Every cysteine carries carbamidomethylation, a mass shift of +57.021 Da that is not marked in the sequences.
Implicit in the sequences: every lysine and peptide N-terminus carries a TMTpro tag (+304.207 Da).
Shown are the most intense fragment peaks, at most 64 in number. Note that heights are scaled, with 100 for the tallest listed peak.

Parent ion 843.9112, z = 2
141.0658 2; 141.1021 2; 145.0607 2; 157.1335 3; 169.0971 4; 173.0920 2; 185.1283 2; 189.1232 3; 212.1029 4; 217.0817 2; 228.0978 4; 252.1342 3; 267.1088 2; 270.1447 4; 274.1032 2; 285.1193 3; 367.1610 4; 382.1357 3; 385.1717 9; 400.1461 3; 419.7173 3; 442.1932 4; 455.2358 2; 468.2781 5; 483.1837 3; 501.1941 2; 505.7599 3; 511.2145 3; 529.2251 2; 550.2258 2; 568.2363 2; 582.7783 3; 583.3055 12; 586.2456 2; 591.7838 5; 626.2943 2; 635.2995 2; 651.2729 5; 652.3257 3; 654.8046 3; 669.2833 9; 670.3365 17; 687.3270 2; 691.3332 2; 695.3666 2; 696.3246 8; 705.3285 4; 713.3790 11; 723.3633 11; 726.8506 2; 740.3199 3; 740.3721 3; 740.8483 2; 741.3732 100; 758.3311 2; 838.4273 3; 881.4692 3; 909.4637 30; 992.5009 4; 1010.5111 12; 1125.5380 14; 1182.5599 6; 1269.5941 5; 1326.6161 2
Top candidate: YDSAPATDGSGTALG (confidence 99%)
Error: +0.6 ppm
Share of listed intensity explained: 73%
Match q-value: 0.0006
Source protein: Streptavidin (P22629)
Position in protein: 84-98
Observed mass: 1685.808 Da
What each peak is: 741.3732 b4, 909.4637 b6, 670.3365 b3, 1125.5380 b8, 1010.5111 b7, 583.3055 b2, 723.3633 b4-H2O, 713.3790 a4, 385.1717 int PATD, 1182.5599 b9, 468.2781 b1, 1269.5941 b10, 992.5009 b7-H2O, 270.1447 int PAT, 442.1932 int PATDG, 169.0971 int AP, 252.1342 int PAT-H2O, 881.4692 a6, 157.1335 int AL-CO, 838.4273 b5, 652.3257 b3-H2O, 189.1232 y2, 141.1021 int AP-CO, 529.2251 int PATDGS, 1326.6161 b11, 145.0607 int GS, 185.1283 int AL, 173.0920 int AT, 274.1032 int DSA, 217.0817 int TD

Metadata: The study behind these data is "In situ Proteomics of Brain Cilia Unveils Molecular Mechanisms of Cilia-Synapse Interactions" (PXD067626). The material is from Mus musculus. Experimental condition: extract: streptavidin-enriched biotinylated proteins; fraction: fraction 3. Proteolysis was carried out with trypsin. Tandem mass spectra were obtained by HCD.